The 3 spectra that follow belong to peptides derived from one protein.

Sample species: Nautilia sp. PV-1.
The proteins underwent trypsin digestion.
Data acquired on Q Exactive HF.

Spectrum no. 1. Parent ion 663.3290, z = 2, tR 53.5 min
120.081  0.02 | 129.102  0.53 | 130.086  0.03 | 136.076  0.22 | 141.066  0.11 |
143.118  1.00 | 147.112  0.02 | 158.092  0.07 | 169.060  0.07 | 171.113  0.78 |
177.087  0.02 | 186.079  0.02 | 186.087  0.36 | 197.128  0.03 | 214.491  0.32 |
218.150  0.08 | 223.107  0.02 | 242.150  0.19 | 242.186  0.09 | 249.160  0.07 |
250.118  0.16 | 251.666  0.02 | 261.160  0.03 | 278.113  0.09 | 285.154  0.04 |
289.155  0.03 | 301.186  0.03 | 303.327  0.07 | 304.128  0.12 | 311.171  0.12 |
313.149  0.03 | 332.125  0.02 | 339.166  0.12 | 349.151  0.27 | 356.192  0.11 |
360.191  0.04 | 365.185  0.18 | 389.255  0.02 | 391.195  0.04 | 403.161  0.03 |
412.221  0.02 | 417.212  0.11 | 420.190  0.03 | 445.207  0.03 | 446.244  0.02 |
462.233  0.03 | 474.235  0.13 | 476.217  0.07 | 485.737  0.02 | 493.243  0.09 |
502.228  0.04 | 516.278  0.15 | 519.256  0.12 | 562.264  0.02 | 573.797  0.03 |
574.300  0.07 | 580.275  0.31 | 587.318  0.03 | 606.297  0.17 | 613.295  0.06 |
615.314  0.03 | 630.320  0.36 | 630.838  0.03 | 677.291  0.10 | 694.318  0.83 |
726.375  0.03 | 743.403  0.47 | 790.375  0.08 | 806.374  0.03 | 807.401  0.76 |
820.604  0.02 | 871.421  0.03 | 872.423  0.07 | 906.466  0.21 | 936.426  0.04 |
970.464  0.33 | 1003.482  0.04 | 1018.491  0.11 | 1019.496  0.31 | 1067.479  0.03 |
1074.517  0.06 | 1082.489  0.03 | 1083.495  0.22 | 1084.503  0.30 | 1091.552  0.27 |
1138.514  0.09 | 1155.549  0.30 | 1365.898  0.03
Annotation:
  147.11 y1 +K
  218.15 y2 +A
  365.19 y3 +M[Oxidation]
  493.24 y4 +Q
  580.28 y5 +S
  694.32 y6 +N
  807.40 y7 +L
  970.46 y8 +Y
  485.74 y8 2+
  1084.50 y9 +N
  1155.55 y10 +A
  171.11 b2 +AV
  242.15 b3 +A
  356.19 b4 +N
  519.26 b5 +Y
  129.10 y1-H2O
  130.09 y1-NH3
  301.19 y3-CH4SO
  476.22 y4-NH3
  516.28 y5-CH4SO
  562.26 y5-H2O
  630.32 y6-CH4SO
  677.29 y6-NH3
  743.40 y7-CH4SO
  790.38 y7-NH3
  906.47 y8-CH4SO
  1067.48 y9-NH3
  1091.55 y10-CH4SO
  1138.51 y10-NH3
  339.17 b4-NH3
  502.23 b5-NH3
  615.31 b6-NH3
  143.12 a2
  158.09 AN-CO internal
  186.09 AN internal
  250.12 NY-CO internal
  278.11 NY internal
  285.15 VAN internal
  349.15 ANY internal
  391.20 NYL internal
  462.23 ANYL internal
  136.08 immonium Y
Peptide matches:
* AVANYLNSQM[Oxidation]AK	0.99

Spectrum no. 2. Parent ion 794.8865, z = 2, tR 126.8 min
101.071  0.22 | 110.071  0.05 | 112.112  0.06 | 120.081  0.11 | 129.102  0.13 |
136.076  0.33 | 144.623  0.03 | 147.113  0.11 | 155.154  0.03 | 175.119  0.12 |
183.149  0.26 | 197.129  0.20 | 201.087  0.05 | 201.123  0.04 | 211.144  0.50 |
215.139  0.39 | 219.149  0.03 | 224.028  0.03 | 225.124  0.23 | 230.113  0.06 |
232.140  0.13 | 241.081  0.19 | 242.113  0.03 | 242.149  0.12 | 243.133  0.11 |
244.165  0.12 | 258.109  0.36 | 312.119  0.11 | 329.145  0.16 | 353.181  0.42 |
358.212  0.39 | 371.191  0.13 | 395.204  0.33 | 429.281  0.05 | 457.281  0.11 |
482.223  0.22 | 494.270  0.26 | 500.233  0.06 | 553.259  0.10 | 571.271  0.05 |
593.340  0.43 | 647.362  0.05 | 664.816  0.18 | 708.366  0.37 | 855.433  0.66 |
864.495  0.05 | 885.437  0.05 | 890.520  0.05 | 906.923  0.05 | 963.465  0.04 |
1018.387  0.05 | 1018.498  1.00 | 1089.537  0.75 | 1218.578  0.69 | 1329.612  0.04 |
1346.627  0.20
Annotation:
  175.12 y1 +R
  232.14 y2 +G
  395.20 y3 +Y
  494.27 y4 +V
  593.34 y5 +V
  708.37 y6 +D
  855.43 y7 +F
  1018.50 y8 +Y
  1089.54 y9 +A
  1218.58 y10 +E
  1346.63 y11 +Q
  243.13 b2 +EL
  371.19 b3 +Q
  500.23 b4 +E
  571.27 b5 +A
  1329.61 y11-NH3
  664.82 y11-H2O 2+
  225.12 b2-H2O
  353.18 b3-H2O
  482.22 b4-H2O
  553.26 b5-H2O
  215.14 a2
  201.09 EA internal
  230.11 QE-CO internal
  242.15 LQ internal
  258.11 QE internal
  329.15 QEA internal
  101.07 immonium Q
  120.08 immonium F
  136.08 immonium Y
Peptide matches:
* ELQEAYFDVVYGR	0.99

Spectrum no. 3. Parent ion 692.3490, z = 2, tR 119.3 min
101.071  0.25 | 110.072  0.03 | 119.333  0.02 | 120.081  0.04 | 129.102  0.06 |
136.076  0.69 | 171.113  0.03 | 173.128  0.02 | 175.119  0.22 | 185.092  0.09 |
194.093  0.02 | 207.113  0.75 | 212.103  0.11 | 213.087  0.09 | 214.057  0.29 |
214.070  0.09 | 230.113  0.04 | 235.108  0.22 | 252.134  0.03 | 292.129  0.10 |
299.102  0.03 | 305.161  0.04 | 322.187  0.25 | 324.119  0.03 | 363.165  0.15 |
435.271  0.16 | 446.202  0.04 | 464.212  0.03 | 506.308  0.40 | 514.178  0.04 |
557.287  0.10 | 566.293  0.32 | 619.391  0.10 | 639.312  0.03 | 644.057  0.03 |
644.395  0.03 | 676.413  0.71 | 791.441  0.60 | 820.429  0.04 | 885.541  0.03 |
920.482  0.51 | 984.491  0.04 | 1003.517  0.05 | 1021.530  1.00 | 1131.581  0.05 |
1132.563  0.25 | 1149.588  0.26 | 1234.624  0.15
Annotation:
  175.12 y1 +R
  322.19 y2 +F
  435.27 y3 +I
  506.31 y4 +A
  619.39 y5 +L
  676.41 y6 +G
  791.44 y7 +D
  920.48 y8 +E
  1021.53 y9 +T
  1149.59 y10 +Q
  235.11 b2 +AY
  363.17 b3 +Q
  464.21 b4 +T
  305.16 y2-NH3
  1003.52 y9-H2O
  1131.58 y10-H2O
  1132.56 y10-NH3
  566.29 y10-H2O 2+
  446.20 b4-H2O
  207.11 a2
  171.11 GL internal
  212.10 QT-H2O internal
  230.11 QT internal
  292.13 YQ internal
  101.07 immonium Q
  120.08 immonium F
  136.08 immonium Y
Peptide matches:
* AYQTEDGLAIFR	0.99

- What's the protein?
  Branched-chain-amino-acid aminotransferase (ilvE, B9L6G0, Nautilia profundicola).

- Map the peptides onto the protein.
  AYQTEDGLAIFR (40-51), AVANYLNSQMAK (159-170), ELQEAYFDVVYGR (281-293).

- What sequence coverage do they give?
  In residues: 37 of 304, or 12%.